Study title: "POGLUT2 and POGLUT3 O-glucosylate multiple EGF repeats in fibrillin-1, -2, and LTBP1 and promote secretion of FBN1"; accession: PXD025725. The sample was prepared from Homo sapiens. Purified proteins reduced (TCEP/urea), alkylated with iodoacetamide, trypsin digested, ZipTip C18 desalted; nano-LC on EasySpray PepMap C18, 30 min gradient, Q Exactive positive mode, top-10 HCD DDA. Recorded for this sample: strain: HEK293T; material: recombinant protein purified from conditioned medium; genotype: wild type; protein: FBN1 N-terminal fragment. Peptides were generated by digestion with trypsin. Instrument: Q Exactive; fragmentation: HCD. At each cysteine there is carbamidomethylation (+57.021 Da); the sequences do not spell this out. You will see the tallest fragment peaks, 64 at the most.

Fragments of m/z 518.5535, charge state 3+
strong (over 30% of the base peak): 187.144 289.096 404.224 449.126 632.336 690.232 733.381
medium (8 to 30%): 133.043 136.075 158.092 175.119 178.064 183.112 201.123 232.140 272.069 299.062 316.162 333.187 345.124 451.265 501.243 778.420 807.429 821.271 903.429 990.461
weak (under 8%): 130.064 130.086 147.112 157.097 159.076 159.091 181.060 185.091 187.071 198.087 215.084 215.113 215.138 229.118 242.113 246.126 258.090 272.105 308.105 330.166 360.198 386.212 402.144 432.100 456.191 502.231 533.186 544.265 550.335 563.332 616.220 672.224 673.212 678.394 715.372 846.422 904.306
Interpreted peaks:
ion	m/z
y4	404.224
y6	632.336
b3	449.126
y7	733.381
b2	289.096
int(TL-28)	187.144
b6	690.232
y1	175.119
y3	333.187
a1	133.043
y1-17	158.092
y10-18	990.461
y2	232.140
b7	821.271
y3-17	316.162
int(LD-28)	201.123
y5-18	501.243
b2-17	272.069
int(CPS)	345.124
y9-18	903.429
y2-17	215.113
b6-18	672.224
int(PSG)	242.113
int(LD)	229.118
b8-18	904.306
int(TLD)	330.166
y4-18	386.212
b3-17	432.100
int(TL)	215.138
int(PS)	185.091
int(CPSG)	402.144
int(CP)	258.090
y7-18	715.372
int(TG)	159.076
int(PS-28)	157.097
int(DA)	187.071
y11-18^2	544.265
Peptide candidates:
#1 CQCPSGMTLDATGR (secure, 99%)
Formula: C59H100N20O23S3
Monoisotopic mass: 1552.6432 Da
Mass error: -2.9 ppm
Share of listed intensity explained: 74%
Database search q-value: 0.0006
Protein's organism: Homo sapiens
Precursor neutral mass: 1552.639 Da
Order not shown by the fragments: C1-Q2, P4-G6, L9-D10